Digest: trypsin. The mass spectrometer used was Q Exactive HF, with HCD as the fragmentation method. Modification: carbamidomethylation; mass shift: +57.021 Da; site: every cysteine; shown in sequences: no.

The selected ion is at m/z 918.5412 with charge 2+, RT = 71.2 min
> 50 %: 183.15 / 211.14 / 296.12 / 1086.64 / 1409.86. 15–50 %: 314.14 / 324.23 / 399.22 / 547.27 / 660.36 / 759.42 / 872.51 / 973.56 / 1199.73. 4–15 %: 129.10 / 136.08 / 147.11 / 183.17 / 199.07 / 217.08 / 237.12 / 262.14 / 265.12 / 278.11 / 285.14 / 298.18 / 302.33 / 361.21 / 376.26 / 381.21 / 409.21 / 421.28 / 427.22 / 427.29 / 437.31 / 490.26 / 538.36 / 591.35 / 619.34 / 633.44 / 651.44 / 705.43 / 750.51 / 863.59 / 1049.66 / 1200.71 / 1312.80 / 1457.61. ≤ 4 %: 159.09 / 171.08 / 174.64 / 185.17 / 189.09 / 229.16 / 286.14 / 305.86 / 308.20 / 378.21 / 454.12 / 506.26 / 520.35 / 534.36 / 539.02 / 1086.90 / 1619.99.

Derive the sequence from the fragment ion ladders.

The precursor has m/z 918.5412 and charge 2+, which gives a neutral mass of 1835.068 Da.

y series from the C-terminal end, starting value H2O + H+ (19.018):
y1 147.11: +128.09 = K
y2 262.14: +115.03 = D
y3 361.21: +99.07 = V
y4 490.26: +129.05 = E
y5 547.27: +57.01 = G
y6 660.36: +113.09 = L/I
y7 759.42: +99.06 = V
y8 872.51: +113.09 = L/I
y9 973.56: +101.05 = T
y10 1086.64: +113.08 = L/I
y11 1199.73: +113.09 = L/I
y12 1312.80: +113.07 = L/I
y13 1409.86: +97.06 = P
y15 1619.99: +210.13 = possibly L/I + P
MH+ minus the last y ion: 216.09 = possibly D + T, or E + S

b ladder as read from the N-terminus, with a proton (1.007) as the base:
b2 217.08: +216.07 = possibly D + T, or E + S
b3 314.14: +97.06 = P
b4 427.22: +113.08 = L/I

So far the sequence reads [216.07]PLPLLLTLVLGEVDK, with masses in place of the unread parts. Each L may be isoleucine.

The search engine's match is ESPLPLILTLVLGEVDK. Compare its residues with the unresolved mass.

216.07: ES, 216.075 by calculation
Whole peptide: calculated 1835.066 Da, measured 1835.068.

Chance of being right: 99%
Fragment ions: y1-H2O (129.10); y1 (147.11); internal-PL-CO (183.15); a2 (189.09); b2-H2O (199.07); internal-PL (211.14); b2 (217.08); y2 (262.14); a3 (286.14); b3-H2O (296.12); internal-SPL (298.18); internal-PLP (308.20); b3 (314.14); internal-LPL (324.23); y3 (361.21); a4 (399.22); b4-H2O (409.21); internal-PLPL (421.28); b4 (427.22); internal-LPLI (437.31); y4 (490.26); b5-H2O (506.26); internal-PLPLI (534.36); internal-PLILT (538.36); y5 (547.27); b6-H2O (619.34); internal-PLILTL (651.44); y6 (660.36); y13²⁺ (705.43); y7 (759.42); y8 (872.51); y9 (973.56); y10 (1086.64); y11 (1199.73); y12 (1312.80); y13 (1409.86); y15 (1619.99)